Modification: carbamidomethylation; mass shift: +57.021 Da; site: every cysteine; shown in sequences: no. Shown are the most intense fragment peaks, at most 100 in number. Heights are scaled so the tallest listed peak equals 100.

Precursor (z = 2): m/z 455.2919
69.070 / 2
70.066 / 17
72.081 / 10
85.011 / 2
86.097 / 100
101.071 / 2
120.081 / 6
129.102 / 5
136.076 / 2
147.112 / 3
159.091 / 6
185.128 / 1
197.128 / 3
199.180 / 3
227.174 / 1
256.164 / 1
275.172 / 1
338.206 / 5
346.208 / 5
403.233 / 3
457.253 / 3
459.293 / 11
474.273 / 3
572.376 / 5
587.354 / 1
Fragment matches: L/I immonium = 86.097 | Q immonium = 101.071 | y1-H2O = 129.102 | y1 = 147.112 | internal LA = 185.128 | a2 = 197.128 | internal IL-CO = 199.180 | internal IL = 227.174 | y2 = 275.172 | b3 = 338.206 | y3 = 346.208 | y4 = 459.293 | y5 = 572.376
Interpretation: (-17.03)-QILLLAQK
How sure: almost certain, 99%
Mods: cyclisation to pyroglutamate on the N-terminus | Mass error: -0.3 ppm | Matched intensity: 73% | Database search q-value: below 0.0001 | Protein: Lon protease (lon-II, Q88KI8) | Location: 45-52

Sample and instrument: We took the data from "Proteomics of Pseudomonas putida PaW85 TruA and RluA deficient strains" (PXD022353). This one is from Pseudomonas putida KT2440. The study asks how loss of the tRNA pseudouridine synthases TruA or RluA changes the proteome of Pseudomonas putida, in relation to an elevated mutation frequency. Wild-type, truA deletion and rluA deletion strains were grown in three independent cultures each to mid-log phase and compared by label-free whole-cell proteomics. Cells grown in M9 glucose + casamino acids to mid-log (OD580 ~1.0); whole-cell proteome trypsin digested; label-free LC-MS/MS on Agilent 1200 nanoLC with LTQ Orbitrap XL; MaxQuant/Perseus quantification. Sample details: strain: PaW85 (KT2440 isogenic); material: whole cells; genotype: truA deletion; medium: M9 glucose + casamino acids; time: mid-log phase. Cleaved with trypsin. Data were collected on LTQ Orbitrap XL.